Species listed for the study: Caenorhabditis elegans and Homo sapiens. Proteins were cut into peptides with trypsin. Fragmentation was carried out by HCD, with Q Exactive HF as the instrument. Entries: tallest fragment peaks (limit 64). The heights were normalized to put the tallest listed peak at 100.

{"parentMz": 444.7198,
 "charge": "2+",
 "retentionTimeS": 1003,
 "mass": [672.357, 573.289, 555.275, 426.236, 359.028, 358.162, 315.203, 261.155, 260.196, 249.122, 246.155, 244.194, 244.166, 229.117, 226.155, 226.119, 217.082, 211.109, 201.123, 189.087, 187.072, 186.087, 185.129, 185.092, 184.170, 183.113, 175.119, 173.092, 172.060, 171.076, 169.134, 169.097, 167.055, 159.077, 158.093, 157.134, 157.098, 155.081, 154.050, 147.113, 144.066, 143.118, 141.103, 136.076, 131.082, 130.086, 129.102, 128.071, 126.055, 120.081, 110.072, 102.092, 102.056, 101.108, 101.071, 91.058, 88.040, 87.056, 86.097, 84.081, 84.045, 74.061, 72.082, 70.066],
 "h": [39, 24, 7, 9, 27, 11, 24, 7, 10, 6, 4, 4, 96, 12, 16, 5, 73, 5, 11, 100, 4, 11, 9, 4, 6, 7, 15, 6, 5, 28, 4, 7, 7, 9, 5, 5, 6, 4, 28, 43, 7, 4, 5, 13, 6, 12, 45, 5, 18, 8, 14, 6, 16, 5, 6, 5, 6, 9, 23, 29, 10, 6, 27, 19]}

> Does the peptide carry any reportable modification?
No.

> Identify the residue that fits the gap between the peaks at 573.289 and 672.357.
Difference 99.068, in line with valine (V) (residue mass 99.068).

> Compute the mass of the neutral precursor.
Multiplying (m/z − 1.00728) by 2 gives a neutral mass of 887.425 Da.

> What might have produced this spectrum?
SEVEEAPK
Posterior probability: 0.99

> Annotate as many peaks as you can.
Imm-P 70.07
Imm-V 72.08
Imm-E-H2O 84.05
Imm-K-NH3 84.08
Imm-K 101.11
Imm-E 102.06
y1-H2O 129.10
y1-NH3 130.09
int AP-CO 141.10
y1 147.11
int AP 169.10
a2 189.09
int EV-CO 201.12
int EV-H2O 211.11
b2 217.08
y2-H2O 226.16
int EV 229.12
y2 244.17
y3 315.20
int EVE 358.16
y4-H2O 426.24
y5-H2O 555.28
y5 573.29
y6 672.36